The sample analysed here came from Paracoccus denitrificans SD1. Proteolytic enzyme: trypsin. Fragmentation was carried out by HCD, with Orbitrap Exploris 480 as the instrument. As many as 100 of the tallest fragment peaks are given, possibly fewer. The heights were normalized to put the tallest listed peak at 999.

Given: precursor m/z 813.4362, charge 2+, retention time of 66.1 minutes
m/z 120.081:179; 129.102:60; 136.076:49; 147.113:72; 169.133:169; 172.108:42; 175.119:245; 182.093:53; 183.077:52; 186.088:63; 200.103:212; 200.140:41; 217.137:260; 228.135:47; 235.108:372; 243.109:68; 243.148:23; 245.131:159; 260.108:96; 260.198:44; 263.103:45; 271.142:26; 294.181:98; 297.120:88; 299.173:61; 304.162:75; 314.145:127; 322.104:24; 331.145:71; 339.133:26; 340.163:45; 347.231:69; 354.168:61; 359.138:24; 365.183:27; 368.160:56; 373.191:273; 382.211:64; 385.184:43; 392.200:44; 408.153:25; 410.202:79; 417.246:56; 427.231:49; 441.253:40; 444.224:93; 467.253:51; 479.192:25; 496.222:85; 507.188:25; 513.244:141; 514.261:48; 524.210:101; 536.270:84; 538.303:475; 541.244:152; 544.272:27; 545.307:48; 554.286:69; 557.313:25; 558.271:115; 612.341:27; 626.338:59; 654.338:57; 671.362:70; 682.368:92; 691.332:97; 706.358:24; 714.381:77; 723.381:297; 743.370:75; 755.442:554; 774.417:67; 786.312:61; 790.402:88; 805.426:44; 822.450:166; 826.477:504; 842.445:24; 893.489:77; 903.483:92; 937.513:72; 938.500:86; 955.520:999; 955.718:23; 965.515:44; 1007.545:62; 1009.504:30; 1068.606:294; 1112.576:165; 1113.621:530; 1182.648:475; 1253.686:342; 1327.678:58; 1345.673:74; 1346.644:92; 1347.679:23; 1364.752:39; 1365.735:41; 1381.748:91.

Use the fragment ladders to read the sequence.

The precursor ion (m/z 813.4362, charge 2+) has a neutral mass of 1624.858 Da.

y series, C-terminal residue first, counted from water plus a proton (19.018):
y1 175.119: +156.101 = R
y2 304.162: +129.043 = E
y3 417.246: +113.084 = L/I
y4 545.307: +128.061 = Q
y6 755.442: +210.135 = tentatively L/I + P, order unknown
y7 826.477: +71.035 = A
y8 955.520: +129.043 = E
y9 1068.606: +113.086 = L/I
y10 1182.648: +114.042 = N
y11 1253.686: +71.038 = A
y12 1381.748: +128.062 = Q
Interval from the last y ion to the full peptide (MH+): 244.12 = tentatively F + P, or L/I + M, order unknown

b fragments, read from the N-terminus, starting with one proton (1.007):
b2 245.131: +244.124 = tentatively F + P, or L/I + M, order unknown
b3 373.191: +128.060 = Q
b4 444.224: +71.033 = A
b5 558.271: +114.047 = N

Reading, N- to C-terminus: (244.124 Da)QANLEA(210.135 Da)QLER (unresolved stretches are given as masses). Any L could be I.

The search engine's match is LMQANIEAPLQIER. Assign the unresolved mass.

LM weighs 244.125, for the gap of 244.124.
PL weighs 210.137, for the gap of 210.135.
Calculated mass 1624.861 Da; observed 1624.858 Da.

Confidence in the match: very strong
Marked peaks: 172.108 -> internal-QA-CO; 175.119 -> y1+; 186.088 -> internal-AN; 200.103 -> internal-QA; 200.140 -> internal-NI-CO; 217.137 -> a2+; 228.135 -> internal-NI; 245.131 -> b2+; 260.108 -> internal-MQ; 299.173 -> internal-ANI; 304.162 -> y2+; 314.145 -> internal-QAN; 331.145 -> internal-MQA; 373.191 -> b3+; 417.246 -> y3+; 427.231 -> internal-QANI; 444.224 -> b4+; 541.244 -> b5-NH3+; 545.307 -> y4+; 558.271 -> b5+; 682.368 -> y12-H2O++; 755.442 -> y6+; 826.477 -> y7+; 937.513 -> y8-H2O+; 938.500 -> y8-NH3+; 955.520 -> y8+; 1068.606 -> y9+; 1182.648 -> y10+; 1253.686 -> y11+; 1381.748 -> y12+